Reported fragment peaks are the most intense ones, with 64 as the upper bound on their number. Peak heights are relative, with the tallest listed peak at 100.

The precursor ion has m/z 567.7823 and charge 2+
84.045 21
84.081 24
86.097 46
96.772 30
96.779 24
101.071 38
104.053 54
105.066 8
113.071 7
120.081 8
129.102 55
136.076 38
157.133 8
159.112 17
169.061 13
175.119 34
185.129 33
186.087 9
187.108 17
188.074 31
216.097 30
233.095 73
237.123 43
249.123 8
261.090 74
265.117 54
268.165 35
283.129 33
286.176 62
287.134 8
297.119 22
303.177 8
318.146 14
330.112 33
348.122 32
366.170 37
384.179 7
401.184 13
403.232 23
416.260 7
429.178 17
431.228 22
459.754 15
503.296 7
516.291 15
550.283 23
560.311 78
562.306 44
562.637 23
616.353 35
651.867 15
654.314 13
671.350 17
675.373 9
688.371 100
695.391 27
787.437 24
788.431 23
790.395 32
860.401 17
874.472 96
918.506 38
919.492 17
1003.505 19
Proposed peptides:
1. MESVQGSIQR, firm
Mods: none | Calculated monoisotopic mass: 1133.5499 Da | Mass error: +0.1 ppm | Intensity explained: 42% | Bond coverage: 9 of 9 | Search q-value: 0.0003
Fragment annotation: 175.119 y(1) +R | 303.177 y(2) +Q | 416.260 y(3) +I | 503.296 y(4) +S | 560.311 y(5) +G | 688.371 y(6) +Q | 787.437 y(7) +V | 874.472 y(8) +S | 1003.505 y(9) +E | 261.090 b(2) +ME | 348.122 b(3) +S | 671.350 y(6)-NH3 | 330.112 b(3)-H2O | 429.178 b(4)-H2O | 233.095 a(2) | 84.045 Imm-E-H2O | 86.097 Imm-L/I | 101.071 Imm-Q | 104.053 Imm-M

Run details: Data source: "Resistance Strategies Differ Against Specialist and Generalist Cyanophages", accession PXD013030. The study examines how naturally resistant marine Synechococcus cyanobacteria resist infection by specialist and generalist cyanophages, and whether resistance acts outside the cell (blocking entry) or inside it (arrest during infection). Proteomics was run on cyanobacterial cultures infected with cyanophages, plus an uninfected culture. Experimental condition: organism: Synechococcus; treatment: cyanophage infection. Proteolysis: trypsin. The instrument was Q Exactive, and the fragmentation method was HCD.